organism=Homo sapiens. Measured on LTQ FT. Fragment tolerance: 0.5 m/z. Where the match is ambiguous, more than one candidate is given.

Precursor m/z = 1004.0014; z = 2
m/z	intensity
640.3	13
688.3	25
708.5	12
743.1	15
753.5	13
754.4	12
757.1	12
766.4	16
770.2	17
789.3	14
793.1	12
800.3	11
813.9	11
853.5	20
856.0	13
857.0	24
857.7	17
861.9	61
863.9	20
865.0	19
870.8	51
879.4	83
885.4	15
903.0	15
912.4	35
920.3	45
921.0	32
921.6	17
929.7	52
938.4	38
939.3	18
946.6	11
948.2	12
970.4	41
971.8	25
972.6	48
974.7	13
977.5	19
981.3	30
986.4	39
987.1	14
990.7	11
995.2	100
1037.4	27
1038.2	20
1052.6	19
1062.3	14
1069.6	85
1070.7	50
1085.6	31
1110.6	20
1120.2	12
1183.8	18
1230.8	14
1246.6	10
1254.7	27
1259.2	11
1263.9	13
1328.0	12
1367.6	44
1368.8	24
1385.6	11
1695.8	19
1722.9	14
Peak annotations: y5 640.3; y6 753.5; y16^2+ 912.4; b17^2+ 929.7; y8 938.4; y8 M+1 939.3; b9 970.4; parent-H2O^2+ 995.2; y9 1037.4; y9 M+1 1038.2; b10-NH3 1052.6; b10 1069.6; b10 M+1 1070.7; b12 1254.7; b13 1367.6
Best match: ALKNNSNDIVNAIM(+15.99)ELTM
How sure: strong
Alternative assignments: ALKNNSNDIVNAIMELTM(+15.99) (very weak)
These differ only in where the modification sits.
PTMs: oxidation on M14
Chemical formula: C83H143N23O30S2
Monoisotopic mass: 2005.9813 Da
Backbone bonds with an ion: 6 of 17
From protein: Nascent polypeptide-associated complex subunit alpha (NACA, Q13765)
Measured neutral mass: 2005.988 Da
Stretches of unproven order: A1-L2, K3-I9, N11-A12, M14-T17